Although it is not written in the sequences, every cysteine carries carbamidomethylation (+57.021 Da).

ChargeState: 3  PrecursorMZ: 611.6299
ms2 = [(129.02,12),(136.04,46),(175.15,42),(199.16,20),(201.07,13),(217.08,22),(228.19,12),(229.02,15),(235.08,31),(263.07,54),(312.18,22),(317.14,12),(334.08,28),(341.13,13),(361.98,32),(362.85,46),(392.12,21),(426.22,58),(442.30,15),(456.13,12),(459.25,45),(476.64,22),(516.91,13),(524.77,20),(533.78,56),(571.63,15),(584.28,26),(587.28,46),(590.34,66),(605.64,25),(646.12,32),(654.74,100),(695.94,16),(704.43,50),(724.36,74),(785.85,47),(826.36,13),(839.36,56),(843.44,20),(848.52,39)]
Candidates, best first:
- M(ox)DYVEINIDHKFHR [confident, 99%]
PTMs: oxidation on M1
Formula: C81H121N23O24S
Theoretical neutral mass: 1831.8676 Da
Precursor error: +0.2 ppm
Intensity explained: 72%
Bonds covered: 13 of 13
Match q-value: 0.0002
Fragment annotation: 136.04 imm Y; 175.15 y1; 235.08 a2; 263.07 b2; 312.18 y2; 362.85 y5++; 426.22 b3; 442.30 y3-NH3; 459.25 y3; 476.64 y7++; 524.77 y8-H2O++ or y12+++; 533.78 y8++; 587.28 y4; 590.34 y9++; 605.64 precursor-H2O+++; 654.74 y10++; 704.43 y11++; 724.36 y5; 785.85 y12++; 839.36 y6; 843.44 y13++

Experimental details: The data also support Vero E6 genome annotation and spectral libraries for DIA and PRM assays of viral proteins. Protease: trypsin. Analysis was carried out on Orbitrap Fusion Lumos. The fragment scans are low resolution (about ±0.5 m/z).